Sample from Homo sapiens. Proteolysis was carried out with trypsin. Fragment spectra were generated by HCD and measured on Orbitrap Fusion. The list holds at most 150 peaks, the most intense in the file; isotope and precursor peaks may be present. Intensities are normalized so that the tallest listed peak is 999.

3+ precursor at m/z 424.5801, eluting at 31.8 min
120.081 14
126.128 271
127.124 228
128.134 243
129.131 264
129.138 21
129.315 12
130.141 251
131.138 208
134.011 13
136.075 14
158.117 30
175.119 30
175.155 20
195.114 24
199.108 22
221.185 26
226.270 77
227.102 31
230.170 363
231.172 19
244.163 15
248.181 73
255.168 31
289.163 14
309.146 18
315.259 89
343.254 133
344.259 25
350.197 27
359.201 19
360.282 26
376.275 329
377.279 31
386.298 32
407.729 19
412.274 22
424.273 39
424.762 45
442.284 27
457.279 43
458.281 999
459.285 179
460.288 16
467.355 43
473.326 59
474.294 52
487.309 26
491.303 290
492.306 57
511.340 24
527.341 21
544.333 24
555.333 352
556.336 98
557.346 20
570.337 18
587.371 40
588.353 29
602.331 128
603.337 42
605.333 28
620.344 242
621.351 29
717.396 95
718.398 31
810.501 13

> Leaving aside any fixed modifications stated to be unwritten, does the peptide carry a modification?
Yes. Reportable: a TMT 6/10/11-plex tag on the N-terminus and a TMT 6/10/11-plex tag on K7.

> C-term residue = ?
Lysine, K.

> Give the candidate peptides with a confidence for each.
1. (+229.16)-LDPPEDK(+229.16) [99%]

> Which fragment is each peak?
b2 (458.281), whole tag (230.170), b3 (555.333), y1 (376.275), y2 (491.303), tag reporter (126.128), tag reporter (129.131), tag reporter (130.141), tag reporter (128.134), y3 (620.344), tag reporter (127.124), tag reporter (131.138), b2 13C (459.285), b1 (343.254), y3-18 (602.331), b3 13C (556.336), y4 (717.396), a1 (315.259), y2 13C (492.306), y3-18 13C (603.337), y4 13C (718.398), internal PE (227.102), y1 13C (377.279), y3 13C (621.351), y4-18^2+ (350.197), b1 13C (344.259), internal PP (195.114), internal PE-28 (199.108), a3 (527.341), tag reporter (129.138), y4^2+ (359.201), whole tag 13C (231.172), y5^2+ (407.729), b2 13C2 (460.288)

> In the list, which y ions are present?
y1, y2, y3, y4 and y5.

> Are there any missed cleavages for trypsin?
Missed sites: 0.